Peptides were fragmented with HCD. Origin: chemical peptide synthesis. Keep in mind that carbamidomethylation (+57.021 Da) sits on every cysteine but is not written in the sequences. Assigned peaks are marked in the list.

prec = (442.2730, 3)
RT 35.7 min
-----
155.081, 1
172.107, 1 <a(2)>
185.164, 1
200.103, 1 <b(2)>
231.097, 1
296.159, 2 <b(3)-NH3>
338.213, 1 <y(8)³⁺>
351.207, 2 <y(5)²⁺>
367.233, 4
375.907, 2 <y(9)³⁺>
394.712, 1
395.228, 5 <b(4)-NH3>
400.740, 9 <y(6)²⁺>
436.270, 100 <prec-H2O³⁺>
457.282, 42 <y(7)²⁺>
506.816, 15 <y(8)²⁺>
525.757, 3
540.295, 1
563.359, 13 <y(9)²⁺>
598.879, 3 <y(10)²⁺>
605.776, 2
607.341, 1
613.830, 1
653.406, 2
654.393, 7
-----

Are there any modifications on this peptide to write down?
No modifications to list.

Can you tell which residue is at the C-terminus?
Arginine, R.

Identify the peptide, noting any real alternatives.
QALVLVERLQR, probability 0.99